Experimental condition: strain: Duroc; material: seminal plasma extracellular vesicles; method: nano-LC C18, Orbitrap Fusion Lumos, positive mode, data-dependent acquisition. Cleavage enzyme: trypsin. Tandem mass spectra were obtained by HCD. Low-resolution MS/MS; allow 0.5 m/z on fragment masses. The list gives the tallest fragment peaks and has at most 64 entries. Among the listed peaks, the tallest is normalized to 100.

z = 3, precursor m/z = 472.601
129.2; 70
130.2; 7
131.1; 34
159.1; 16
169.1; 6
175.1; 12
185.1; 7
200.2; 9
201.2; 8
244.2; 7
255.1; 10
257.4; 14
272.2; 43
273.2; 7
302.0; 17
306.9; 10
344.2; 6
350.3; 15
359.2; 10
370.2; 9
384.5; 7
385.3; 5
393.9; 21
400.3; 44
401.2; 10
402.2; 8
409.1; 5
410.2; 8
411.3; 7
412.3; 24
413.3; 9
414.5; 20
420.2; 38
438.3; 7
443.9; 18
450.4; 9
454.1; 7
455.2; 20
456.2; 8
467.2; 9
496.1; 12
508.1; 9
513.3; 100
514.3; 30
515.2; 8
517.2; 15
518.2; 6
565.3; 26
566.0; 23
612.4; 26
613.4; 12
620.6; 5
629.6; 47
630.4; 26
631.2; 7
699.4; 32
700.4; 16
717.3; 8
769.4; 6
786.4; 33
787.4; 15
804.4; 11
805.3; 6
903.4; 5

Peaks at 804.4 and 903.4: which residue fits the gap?
The observed gap, 99.0, agrees with the residue mass of valine (V), 99.1.

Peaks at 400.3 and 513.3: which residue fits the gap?
Subtraction gives 113.0, which matches the residue mass of leucine or isoleucine (L/I) (113.1).

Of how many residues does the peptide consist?
A total of 13 residues.

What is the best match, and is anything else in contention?
SAKDDLSSVLKPR (confidence 99%)

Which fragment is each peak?
513.3 y4, 629.6 y11++, 400.3 y3, 272.2 y2, 420.2 y11+++, 131.1 a2, 786.4 y7, 699.4 y6, 514.3 y4 isotope, 565.3 y10++, 612.4 y5, 393.9 y7++ or b8-H2O++, 700.4 y6 isotope, 159.1 b2, 350.3 y6++ or b7-H2O++, 517.2 b5, 787.4 y7 isotope, 613.4 y5 isotope, 175.1 y1, 804.4 b8, 401.2 y3 isotope, 255.1 y2-NH3, 359.2 b7++, 306.9 y5++ or b6-H2O++, 508.1 y9++, 450.4 y8++, 717.3 b7, 805.3 b8 isotope, 518.2 b5 isotope, 903.4 b9

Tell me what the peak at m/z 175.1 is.
The peak at m/z 175.1 belongs to y1, i.e. the last residue (R), charge 1+.

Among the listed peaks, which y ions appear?
y1, y2, y3, y4, y5, y6, y7, y8, y9, y10 and y11.

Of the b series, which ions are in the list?
b2, b5, b7, b8 and b9.

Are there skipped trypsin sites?
Uncut after K3; total 1.